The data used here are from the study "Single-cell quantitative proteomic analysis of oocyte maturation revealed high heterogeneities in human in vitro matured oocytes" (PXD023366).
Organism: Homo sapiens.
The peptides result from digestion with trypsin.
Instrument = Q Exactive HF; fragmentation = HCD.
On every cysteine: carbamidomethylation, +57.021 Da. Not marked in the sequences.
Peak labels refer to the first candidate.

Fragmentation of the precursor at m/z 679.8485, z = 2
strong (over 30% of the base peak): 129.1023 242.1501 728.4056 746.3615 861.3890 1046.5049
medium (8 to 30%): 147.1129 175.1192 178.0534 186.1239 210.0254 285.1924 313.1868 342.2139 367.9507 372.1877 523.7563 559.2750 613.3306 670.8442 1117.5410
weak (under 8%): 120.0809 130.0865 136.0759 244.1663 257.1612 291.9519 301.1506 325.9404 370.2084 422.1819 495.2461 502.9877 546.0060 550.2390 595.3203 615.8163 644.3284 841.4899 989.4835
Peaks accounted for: {"y1 +R": 175.12, "y3 +CS": 422.18, "y4 +Q": 550.24, "y6 +PV": 746.36, "y7 +D": 861.39, "y8 +K": 989.48, "y8^2+": 495.25, "y9 +G": 1046.50, "y9^2+": 523.76, "y10 +A": 1117.54, "y10^2+": 559.28, "y11^2+ +L": 615.82, "y12^2+ +G": 644.33, "b3 +AGL": 242.15, "b4 +A": 313.19, "b5 +G": 370.21, "b7 +KD": 613.33, "b7-18": 595.32, "a4": 285.19, "a5": 342.21, "p-18^2+": 670.84, "internal GK": 186.12, "internal AGK": 257.16, "internal GKD": 301.15, "internal AGKD": 372.19}
Interpretation: AGLAGKDPVQCSR
Confidence: almost certain, 99%
Elemental formula: C55H95N19O19S
Mass error: +3.8 ppm
Share of listed intensity explained: 70%
Cleavages seen: 10 of 12
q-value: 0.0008
Protein match: Parkinson disease protein 7 (PARK7, Q99497)
Location: 36-48
Measured neutral mass: 1357.682 Da
Specificity: one end was not made by the enzyme
Order not fixed by the main ion series: P8-V9, C11-S12